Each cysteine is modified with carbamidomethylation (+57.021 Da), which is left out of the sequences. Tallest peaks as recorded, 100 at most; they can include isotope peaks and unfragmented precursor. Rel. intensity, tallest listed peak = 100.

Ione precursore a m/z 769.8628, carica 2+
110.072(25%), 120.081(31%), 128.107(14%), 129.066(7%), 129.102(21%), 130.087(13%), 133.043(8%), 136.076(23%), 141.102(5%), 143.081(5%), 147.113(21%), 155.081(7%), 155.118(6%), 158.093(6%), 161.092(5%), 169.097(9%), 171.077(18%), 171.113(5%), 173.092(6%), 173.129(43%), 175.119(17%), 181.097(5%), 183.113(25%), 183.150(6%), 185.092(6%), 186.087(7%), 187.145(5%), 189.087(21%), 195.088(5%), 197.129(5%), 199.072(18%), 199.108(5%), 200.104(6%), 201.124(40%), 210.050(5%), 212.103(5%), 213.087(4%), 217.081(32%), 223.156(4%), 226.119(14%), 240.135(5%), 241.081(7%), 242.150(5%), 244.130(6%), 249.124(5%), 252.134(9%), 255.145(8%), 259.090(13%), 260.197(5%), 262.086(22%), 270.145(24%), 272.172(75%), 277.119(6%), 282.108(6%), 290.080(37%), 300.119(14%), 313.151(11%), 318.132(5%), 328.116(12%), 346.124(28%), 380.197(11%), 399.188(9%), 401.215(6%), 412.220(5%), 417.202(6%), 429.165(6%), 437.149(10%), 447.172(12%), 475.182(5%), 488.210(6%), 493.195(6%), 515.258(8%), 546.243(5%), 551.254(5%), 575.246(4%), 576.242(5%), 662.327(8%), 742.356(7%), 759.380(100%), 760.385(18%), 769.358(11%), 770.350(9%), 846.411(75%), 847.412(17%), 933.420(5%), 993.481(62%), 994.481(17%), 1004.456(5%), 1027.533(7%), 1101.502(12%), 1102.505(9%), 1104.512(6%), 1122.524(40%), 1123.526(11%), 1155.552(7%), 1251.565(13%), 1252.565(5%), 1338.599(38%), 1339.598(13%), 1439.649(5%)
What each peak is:
175.119,y1 +R
272.172,y2 +P
401.215,y3 +E
515.258,y4 +N
662.327,y5 +F
759.380,y6 +P
380.197,y6^2
846.411,y7 +S
993.481,y8 +F
1122.524,y9 +E
1251.565,y10 +E
1338.599,y11 +S
1439.649,y12 +T
201.124,b2 +VT
417.202,b4 +SE
546.243,b5 +E
158.093,y1-NH3
255.145,y2-NH3
742.356,y6-NH3
1104.512,y9-H2O
183.113,b2-H2O
270.145,b3-H2O
399.188,b4-H2O
173.129,a2
161.092,TS-CO internal
171.077,TS-H2O internal
185.092,SP internal
189.087,TS internal
199.072,SE-H2O internal
217.081,SE internal
241.081,EE-H2O internal
249.124,EF-CO internal
259.090,EE internal
277.119,EF internal
300.119,TSE-H2O internal
318.132,TSE internal
328.116,SEE-H2O internal
346.124,SEE internal
447.172,TSEE internal
493.195,SEEF internal
120.081,imm F
760.385,y6 isotope
847.412,y7 isotope
994.481,y8 isotope
1123.526,y9 isotope
1252.565,y10 isotope
1339.598,y11 isotope
Matches: {"VTSEEFSPFNEPR": "99%"}
Elemental formula: C68H99N17O24
Theoretical neutral mass: 1537.7049 Da
Explained intensity: 67%
Cleavages seen: 12 of 12
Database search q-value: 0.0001
Species: Caenorhabditis elegans
Precursor neutral mass: 1537.711 Da

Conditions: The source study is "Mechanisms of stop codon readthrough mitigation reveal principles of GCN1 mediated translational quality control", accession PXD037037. Species listed for the study: Caenorhabditis elegans and Homo sapiens. Protein digestion was performed with trypsin. Fragmentation by HCD; spectra measured on Q Exactive HF.